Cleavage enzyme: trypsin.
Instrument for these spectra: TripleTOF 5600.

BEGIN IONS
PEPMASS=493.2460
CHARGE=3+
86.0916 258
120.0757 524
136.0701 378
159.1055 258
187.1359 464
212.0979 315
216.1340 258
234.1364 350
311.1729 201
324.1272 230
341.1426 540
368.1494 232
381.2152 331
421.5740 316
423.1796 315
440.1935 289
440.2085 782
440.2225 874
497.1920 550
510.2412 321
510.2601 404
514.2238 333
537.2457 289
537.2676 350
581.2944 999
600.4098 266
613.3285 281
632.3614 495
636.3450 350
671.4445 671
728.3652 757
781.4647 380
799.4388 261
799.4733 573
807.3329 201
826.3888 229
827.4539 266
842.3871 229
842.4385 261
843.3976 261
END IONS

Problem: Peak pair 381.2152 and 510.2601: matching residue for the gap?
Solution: The residue matching the gap of 129.0449 is glutamate (E), residue mass 129.0426.

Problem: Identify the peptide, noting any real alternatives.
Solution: NPEVPVNFAEFSK, secure, 99%

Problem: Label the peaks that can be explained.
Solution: 581.2944 y5 | 440.2085 b4 | 728.3652 y6 | 341.1426 b3 | 510.2601 y4 | 537.2676 b5 | 636.3450 b6 | 381.2152 y3 | 423.1796 b4-17 | 216.1340 y2-18 | 311.1729 internal PVN